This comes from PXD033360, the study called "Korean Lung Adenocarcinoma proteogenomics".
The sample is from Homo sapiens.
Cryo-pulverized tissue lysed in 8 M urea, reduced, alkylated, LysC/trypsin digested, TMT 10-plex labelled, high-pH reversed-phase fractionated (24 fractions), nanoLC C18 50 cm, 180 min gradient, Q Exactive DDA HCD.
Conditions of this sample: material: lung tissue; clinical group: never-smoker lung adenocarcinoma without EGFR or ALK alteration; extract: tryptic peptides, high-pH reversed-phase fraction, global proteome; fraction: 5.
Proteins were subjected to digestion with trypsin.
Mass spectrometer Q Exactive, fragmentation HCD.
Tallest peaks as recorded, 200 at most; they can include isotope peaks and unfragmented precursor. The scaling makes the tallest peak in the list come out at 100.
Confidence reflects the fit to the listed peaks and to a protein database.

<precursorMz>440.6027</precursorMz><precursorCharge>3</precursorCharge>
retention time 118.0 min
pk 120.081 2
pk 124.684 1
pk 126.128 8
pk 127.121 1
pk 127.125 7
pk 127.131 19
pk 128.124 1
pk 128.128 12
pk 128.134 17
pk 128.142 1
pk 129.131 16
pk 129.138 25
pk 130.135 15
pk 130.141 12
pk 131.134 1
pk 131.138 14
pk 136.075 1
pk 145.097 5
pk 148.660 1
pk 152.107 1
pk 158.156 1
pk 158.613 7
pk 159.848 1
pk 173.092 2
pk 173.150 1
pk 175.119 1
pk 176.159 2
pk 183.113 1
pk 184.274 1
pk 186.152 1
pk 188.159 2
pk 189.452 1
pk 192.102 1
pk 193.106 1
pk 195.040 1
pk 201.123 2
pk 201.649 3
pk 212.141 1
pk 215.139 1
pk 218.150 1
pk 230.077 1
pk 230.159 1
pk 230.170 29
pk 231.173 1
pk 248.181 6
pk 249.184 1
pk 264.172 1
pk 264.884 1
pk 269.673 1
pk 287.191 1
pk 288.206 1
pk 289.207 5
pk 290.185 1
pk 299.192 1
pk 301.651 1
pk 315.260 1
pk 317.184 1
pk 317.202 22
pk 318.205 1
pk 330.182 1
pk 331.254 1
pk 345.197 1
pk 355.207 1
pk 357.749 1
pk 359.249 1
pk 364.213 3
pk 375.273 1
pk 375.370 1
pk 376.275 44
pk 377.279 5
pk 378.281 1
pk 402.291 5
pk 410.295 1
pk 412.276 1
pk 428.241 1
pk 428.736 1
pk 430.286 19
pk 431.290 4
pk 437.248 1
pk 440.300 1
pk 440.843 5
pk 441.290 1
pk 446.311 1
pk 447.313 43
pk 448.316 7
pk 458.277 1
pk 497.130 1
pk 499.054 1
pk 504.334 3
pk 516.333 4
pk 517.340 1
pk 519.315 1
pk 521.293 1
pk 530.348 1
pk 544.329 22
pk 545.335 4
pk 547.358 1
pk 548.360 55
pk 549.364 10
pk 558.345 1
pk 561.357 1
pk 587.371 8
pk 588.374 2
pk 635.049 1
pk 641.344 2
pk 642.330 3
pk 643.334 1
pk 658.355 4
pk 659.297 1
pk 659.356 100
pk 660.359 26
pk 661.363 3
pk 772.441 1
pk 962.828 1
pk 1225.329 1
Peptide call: [TMT6plex]-SLNDITAK[TMT6plex]
ID confidence: very high
Monoisotopic mass: 1318.7862 Da
Precursor error: +0.0 ppm
Matched intensity: 87%
Backbone bonds with an ion: 7 of 7
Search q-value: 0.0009
From protein: ATP synthase peripheral stalk subunit OSCP, mitochondrial (ATP5PO, P48047)
Location: 91-98
Organism: Homo sapiens
Neutral mass: 1318.786 Da
Order not fixed by the main ion series: none
Assignments: reporter 126.128 | reporter 127.121 | reporter 127.125 | reporter 127.131 | reporter 128.124 | reporter 128.128 | reporter 128.134 | reporter 128.142 | reporter 129.131 | reporter 129.138 | reporter 130.135 | reporter 130.141 | reporter 131.134 | reporter 131.138 | int TA-CO 145.097 | int TA 173.092 | int IT 215.139 | int ND 230.077 | cleaved tag 230.170 | cleaved tag isotope 231.173 | a1 289.207 | b1 317.202 | b1 isotope 318.205 | y1-NH3 359.249 | y1 376.275 | y1 isotope 377.279 | y1 2nd isotope 378.281 | a2 402.291 | b2-H2O 412.276 | b2 430.286 | b2 isotope 431.290 | y6-NH3++ 437.248 | y2 447.313 | y2 isotope 448.316 | a3 516.333 | a3 isotope 517.340 | y3-H2O 530.348 | b3 544.329 | b3 isotope 545.335 | y3 548.360 | y3 isotope 549.364 | b4-H2O 641.344 | b4-NH3 642.330 | b4-NH3 isotope 643.334 | b4 659.356 | b4 isotope 660.359 | b4 2nd isotope 661.363 | b5 772.441